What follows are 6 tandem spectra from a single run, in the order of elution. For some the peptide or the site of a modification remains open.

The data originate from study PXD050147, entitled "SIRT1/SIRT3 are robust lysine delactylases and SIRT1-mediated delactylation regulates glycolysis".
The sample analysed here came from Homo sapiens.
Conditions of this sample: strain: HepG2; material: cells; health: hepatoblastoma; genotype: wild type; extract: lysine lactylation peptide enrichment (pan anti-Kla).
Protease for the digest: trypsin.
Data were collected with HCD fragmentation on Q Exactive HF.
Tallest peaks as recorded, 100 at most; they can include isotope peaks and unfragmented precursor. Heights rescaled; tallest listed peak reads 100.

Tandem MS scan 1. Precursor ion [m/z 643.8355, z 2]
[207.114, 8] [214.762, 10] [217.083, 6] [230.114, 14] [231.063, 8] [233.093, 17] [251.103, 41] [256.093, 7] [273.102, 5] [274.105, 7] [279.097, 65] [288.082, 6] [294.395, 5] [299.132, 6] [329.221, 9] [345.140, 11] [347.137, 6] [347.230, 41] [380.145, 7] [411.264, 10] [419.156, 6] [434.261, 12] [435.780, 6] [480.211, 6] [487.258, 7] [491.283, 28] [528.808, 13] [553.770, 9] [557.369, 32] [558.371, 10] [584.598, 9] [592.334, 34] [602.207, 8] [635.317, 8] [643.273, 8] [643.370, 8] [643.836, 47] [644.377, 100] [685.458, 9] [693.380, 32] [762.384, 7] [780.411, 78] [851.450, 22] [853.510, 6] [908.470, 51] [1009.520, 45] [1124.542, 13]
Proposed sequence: DDGENAKPIK[Lactyl]K, 85%
Calculated mass: 1285.6514 Da; Error: +3.9 ppm; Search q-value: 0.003
Peaks accounted for:
347.23: y2+
557.37: y4+
685.46: y5+
435.78: y7++
528.81: y9++
231.06: b2+
288.08: b3+
602.21: b6+
329.22: y2-H2O+
853.51: y7-NH3+
491.28: y8-H2O++
635.32: p-NH3++
643.84: p++
411.26: int. PIK[Lactyl]
558.37: y4+ isotope

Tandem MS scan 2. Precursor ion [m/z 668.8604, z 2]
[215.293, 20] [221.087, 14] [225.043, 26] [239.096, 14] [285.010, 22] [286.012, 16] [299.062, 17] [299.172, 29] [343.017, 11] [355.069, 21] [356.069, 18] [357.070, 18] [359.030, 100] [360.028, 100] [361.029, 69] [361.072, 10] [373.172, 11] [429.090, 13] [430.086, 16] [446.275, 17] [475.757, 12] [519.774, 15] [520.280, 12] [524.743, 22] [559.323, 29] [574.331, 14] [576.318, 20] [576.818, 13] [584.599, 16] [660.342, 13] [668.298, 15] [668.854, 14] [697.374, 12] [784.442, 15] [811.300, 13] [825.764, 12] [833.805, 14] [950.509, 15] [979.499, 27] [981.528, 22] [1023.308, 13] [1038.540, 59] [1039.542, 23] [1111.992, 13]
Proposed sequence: NAIGGGGIGHQK[Lactyl]R, 30%
Peaks accounted for:
981.53: y9+
1038.54: y10+
519.77: y10++
576.32: y11++
299.17: b3+
697.37: b9+
660.34: p-NH3++
668.85: p++
520.28: y10++ isotope
576.82: y11++ isotope
1039.54: y10+ isotope

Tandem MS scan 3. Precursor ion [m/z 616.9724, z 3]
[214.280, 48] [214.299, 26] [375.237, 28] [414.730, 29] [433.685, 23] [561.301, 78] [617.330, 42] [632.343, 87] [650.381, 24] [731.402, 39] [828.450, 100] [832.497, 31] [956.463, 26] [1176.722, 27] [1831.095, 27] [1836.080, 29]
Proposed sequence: LGAAPEEESAYVAGEK[Lactyl]R, 40%
Peaks accounted for:
375.24: y2+
561.30: y4+
632.34: y5+
731.40: y6+

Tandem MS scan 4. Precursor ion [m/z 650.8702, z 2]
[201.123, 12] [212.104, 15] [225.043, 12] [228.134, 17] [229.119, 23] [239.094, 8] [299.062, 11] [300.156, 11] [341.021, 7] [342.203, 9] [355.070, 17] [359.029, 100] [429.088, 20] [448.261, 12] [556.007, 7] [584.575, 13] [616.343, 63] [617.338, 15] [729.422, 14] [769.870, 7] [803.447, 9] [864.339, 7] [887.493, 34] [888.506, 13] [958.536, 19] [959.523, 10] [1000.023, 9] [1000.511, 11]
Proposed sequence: LDLAGTLPGSK[Lactyl]R with an M+1 precursor, 40%
Peaks accounted for:
616.34: y5+
729.42: y6+
887.49: y8+
958.54: y9+
229.12: b2+
342.20: b3+
201.12: a2+
300.16: int. DLA

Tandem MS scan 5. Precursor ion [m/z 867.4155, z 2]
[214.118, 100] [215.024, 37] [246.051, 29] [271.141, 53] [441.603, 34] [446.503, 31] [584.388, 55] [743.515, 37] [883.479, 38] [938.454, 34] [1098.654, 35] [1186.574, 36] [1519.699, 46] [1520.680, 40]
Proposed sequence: NVGFESDTGGAFK[Lactyl]GFK with an M+1 precursor, 30%; else NVGFESDTGGAFKGFK[Lactyl] with an M+1 precursor, 5%
Same sequence; the site is what is uncertain.
Peaks accounted for under the best match:
883.48: y8+
1186.57: y11+
1519.70: y14+
214.12: b2+
271.14: b3+

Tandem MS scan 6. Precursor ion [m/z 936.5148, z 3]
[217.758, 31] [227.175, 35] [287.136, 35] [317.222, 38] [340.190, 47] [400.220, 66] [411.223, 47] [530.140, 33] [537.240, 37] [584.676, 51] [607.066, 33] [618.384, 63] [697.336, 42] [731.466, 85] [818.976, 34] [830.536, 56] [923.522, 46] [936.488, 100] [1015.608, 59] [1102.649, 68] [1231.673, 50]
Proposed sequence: IITGGAPELAVEGNGPVESNAVLTK[Lactyl]AVK with an M+1 precursor, 40%
Peaks accounted for:
317.22: y3+
618.38: y5+
731.47: y6+
830.54: y7+
1015.61: y9+
1102.65: y10+
227.18: b2+
923.52: b10+
287.14: int. TGGA
340.19: int. PEL
411.22: int. APEL